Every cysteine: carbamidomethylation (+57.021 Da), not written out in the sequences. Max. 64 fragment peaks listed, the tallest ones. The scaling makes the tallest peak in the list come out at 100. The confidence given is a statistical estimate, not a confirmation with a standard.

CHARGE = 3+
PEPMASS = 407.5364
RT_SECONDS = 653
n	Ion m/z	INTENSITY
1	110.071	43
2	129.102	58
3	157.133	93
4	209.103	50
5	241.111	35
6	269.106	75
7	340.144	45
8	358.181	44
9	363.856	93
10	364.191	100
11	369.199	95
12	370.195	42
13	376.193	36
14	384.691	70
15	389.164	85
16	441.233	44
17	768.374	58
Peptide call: MHAIGENVHGR
Estimated confidence: 90%
Calculated monoisotopic mass: 1219.5880 Da; Precursor mass error: -0.5 ppm; Share of listed intensity explained: 66%; Bond coverage: 5 of 10; Neutral mass: 1219.587 Da; Stretches of unproven order: G5-V8, H9-R11
Peak identities: imm. H 110.071 | int(HA) 209.103 | a2 241.111 | b2 269.106 | b3 340.144 | y10^3+ 363.856 | y10^3+ M+1 364.191 | y3 369.199 | y7^2+ 384.691 | y8^2+ 441.233 | y7 768.374

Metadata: The proteins underwent trypsin digestion. Which instrument? Orbitrap Astral.